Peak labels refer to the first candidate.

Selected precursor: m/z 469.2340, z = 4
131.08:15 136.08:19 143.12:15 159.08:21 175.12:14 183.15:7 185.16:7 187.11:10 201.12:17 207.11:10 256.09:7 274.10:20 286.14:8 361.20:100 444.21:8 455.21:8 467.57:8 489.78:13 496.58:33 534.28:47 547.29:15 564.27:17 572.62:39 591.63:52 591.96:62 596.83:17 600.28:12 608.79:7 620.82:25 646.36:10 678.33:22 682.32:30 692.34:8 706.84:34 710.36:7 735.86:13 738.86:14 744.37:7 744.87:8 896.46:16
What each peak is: 175.12 y1 +R; 361.20 y2 +W; 608.79 y9(2+); 467.57 y11(3+) +AL; 744.37 y12(2+) +S; 496.58 y12(3+); 534.28 y13(3+) +L; 572.62 y14(3+) +D; 591.63 y15(3+) +G; 159.08 b2 +TG; 274.10 b3 +D; 600.28 y9-NH3(2+); 692.34 y11-NH3(2+); 735.86 y12-NH3(2+); 256.09 b3-H2O; 131.08 a2; 201.12 int. LS; 286.14 int. GDL; 591.96 y15(3+) iso1; 744.87 y12(2+) iso1
Possible peptides: {"TGDLSALPSRRDEDWR": "high"}
Elemental formula: C78H124N26O28
Calculated monoisotopic mass: 1872.9078 Da
Error: -0.5 ppm
Share of listed intensity explained: 62%
Backbone bonds with an ion: 8 of 15
Protein: FeS assembly protein SufD (sufD, A0A0H3C7S9)
Residues: 9-24
Organism: Caulobacter vibrioides

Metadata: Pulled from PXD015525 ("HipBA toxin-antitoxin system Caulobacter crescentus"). The sample comes from Caulobacter vibrioides NA1000. Sample conditions: strain: NA1000; material: cells; genotype: wild type; time: exponential phase; medium: PYE; extract: SCX fraction, IMAC phosphopeptide enrichment. Digestion of the proteins employed trypsin. Instrument and fragmentation method: Q Exactive, HCD.